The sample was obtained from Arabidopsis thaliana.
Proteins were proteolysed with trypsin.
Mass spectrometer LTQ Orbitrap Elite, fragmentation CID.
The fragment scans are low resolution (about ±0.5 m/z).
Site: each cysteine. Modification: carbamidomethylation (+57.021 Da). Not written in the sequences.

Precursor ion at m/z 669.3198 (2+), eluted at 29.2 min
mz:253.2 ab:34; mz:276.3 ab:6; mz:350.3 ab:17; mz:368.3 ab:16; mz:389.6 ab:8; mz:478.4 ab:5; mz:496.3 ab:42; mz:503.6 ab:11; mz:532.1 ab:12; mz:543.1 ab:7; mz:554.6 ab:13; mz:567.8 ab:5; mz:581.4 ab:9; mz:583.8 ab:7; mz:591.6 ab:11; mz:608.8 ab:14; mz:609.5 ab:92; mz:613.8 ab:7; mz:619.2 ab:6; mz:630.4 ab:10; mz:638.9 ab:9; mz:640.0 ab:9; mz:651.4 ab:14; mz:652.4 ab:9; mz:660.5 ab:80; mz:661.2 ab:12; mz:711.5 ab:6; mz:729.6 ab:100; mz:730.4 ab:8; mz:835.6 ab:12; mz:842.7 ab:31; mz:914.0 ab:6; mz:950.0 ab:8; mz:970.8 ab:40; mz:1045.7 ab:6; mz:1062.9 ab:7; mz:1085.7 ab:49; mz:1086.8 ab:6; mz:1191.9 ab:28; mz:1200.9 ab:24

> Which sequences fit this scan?
HDDGALPENLEK
Assignment confidence: confident, 99%

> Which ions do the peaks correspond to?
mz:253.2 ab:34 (b2); mz:276.3 ab:6 (y2); mz:350.3 ab:17 (b3-H2O); mz:368.3 ab:16 (b3); mz:389.6 ab:8 (y3); mz:478.4 ab:5 (b5-H2O); mz:496.3 ab:42 (b5); mz:503.6 ab:11 (y4); mz:532.1 ab:12 (b10 2+); mz:543.1 ab:7 (unknown); mz:554.6 ab:13 (unknown); mz:567.8 ab:5 (unknown); mz:581.4 ab:9 (a6); mz:583.8 ab:7 (unknown); mz:591.6 ab:11 (b6-H2O); mz:608.8 ab:14 (unknown); mz:609.5 ab:92 (b6); mz:613.8 ab:7 (unknown); mz:619.2 ab:6 (unknown); mz:630.4 ab:10 (unknown); mz:638.9 ab:9 (unknown); mz:640.0 ab:9 (unknown); mz:651.4 ab:14 (unknown); mz:652.4 ab:9 (unknown); mz:660.5 ab:80 (parent-H2O 2+); mz:661.2 ab:12 (unknown); mz:711.5 ab:6 (y6-H2O); mz:729.6 ab:100 (y6); mz:730.4 ab:8 (y6 isotope); mz:835.6 ab:12 (b8); mz:842.7 ab:31 (y7); mz:914.0 ab:6 (unknown); mz:950.0 ab:8 (unknown); mz:970.8 ab:40 (y9); mz:1045.7 ab:6 (b10-NH3); mz:1062.9 ab:7 (b10); mz:1085.7 ab:49 (y10); mz:1086.8 ab:6 (y10 isotope); mz:1191.9 ab:28 (b11); mz:1200.9 ab:24 (y11)